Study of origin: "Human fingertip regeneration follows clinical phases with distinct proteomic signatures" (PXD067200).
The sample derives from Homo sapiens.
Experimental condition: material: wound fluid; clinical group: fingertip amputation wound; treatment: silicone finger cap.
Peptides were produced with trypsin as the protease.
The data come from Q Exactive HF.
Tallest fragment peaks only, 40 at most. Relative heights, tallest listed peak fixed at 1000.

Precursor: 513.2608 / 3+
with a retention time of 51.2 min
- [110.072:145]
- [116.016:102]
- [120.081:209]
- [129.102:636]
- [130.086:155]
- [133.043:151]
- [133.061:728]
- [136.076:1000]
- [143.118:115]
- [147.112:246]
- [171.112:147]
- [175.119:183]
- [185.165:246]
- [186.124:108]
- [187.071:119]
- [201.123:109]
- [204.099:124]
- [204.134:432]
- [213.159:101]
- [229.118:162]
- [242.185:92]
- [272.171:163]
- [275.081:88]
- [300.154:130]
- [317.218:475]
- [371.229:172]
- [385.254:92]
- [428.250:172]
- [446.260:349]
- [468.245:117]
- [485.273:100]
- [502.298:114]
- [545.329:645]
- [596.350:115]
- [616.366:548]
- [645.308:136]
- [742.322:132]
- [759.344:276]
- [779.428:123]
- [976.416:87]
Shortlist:
* KLENC(cam)NYAVELGK: 0.95
* KIENC(cam)NYAVELGK: 0.05
I/L variants: identical fragment masses.
Monoisotopic mass: 1536.7606 Da
Observed mass: 1536.761 Da
Order not fixed by the main ion series: K1-L2
Matched peaks (best match): 147.112 -> y1 +K, 204.134 -> y2 +G, 317.218 -> y3 +L, 446.260 -> y4 +E, 545.329 -> y5 +V, 616.366 -> y6 +A, 779.428 -> y7 +Y, 242.185 -> b2 +KL, 371.229 -> b3 +E, 485.273 -> b4 +N, 645.308 -> b5 +C(cam), 759.344 -> b6 +N, 129.102 -> y1-H2O, 130.086 -> y1-NH3, 186.124 -> y2-H2O, 428.250 -> y4-H2O, 468.245 -> b4-NH3, 742.322 -> b6-NH3, 976.416 -> b8-NH3, 143.118 -> int(AV-CO), 171.112 -> int(AV), 201.123 -> int(VE-CO), 229.118 -> int(VE), 275.081 -> int(NC(cam)), 300.154 -> int(AVE), 133.043 -> immonium C(cam), 136.076 -> immonium Y